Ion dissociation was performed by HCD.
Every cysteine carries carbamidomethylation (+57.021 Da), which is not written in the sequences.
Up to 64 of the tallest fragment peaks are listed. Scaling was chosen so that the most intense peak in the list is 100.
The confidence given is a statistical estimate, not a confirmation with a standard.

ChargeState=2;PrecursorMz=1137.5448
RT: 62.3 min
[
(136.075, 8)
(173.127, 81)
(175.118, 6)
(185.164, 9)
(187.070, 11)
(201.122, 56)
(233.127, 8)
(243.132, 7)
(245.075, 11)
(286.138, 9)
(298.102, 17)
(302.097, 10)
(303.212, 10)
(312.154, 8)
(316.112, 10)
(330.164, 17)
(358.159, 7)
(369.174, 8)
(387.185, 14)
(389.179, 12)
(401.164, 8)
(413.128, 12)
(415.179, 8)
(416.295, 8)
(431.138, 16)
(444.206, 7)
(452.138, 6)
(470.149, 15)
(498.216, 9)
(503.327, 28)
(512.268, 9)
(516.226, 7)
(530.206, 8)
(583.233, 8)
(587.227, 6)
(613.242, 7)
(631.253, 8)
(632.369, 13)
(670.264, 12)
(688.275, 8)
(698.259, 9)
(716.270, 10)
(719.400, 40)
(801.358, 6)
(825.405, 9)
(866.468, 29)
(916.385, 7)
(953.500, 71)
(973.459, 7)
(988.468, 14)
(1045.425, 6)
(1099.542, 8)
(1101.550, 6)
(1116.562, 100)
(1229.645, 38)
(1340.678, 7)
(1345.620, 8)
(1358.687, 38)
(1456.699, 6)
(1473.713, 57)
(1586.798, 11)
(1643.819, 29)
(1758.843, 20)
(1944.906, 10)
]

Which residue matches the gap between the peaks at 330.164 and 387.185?
The residue mass of glycine (G) is 57.021, which matches the gap of 57.021.

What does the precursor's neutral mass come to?
Taking the proton mass 1.00728 off the m/z and then multiplying by 2 gives 2273.075 Da.

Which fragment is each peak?
303.21 y2 +RK
416.30 y3 +L
503.33 y4 +S
632.37 y5 +E
719.40 y6 +S
866.47 y7 +F
953.50 y8 +S
1116.56 y9 +Y
1229.65 y10 +I
1358.69 y11 +E
1473.71 y12 +D
1586.80 y13 +L
1643.82 y14 +G
1758.84 y15 +D
1944.91 y17 +GE
201.12 b2 +SL
330.16 b3 +E
387.19 b4 +G
516.23 b5 +E
631.25 b6 +D
688.28 b7 +G
801.36 b8 +L
916.39 b9 +D
1045.43 b10 +E
1099.54 y9-17
1340.68 y11-18
1456.70 y12-17
312.15 b3-18
369.17 b4-18
498.22 b5-18
613.24 b6-18
670.26 b7-18
173.13 a2
187.07 int EG
243.13 int LE
245.08 int ED
286.14 int DGL
298.10 int EGE-18
302.10 int GED
316.11 int EGE
358.16 int LDE
401.16 int DGLD
415.18 int EDGL
431.14 int EGED
136.08 imm. Y

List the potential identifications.
1. SLEGEDGLDEIYSFSESLRK	0.99

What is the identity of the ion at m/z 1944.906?
The peak at m/z 1944.906 comes from y17, that is, the last 17 residues (GEDGLDEIYSFSESLRK), charge 1+.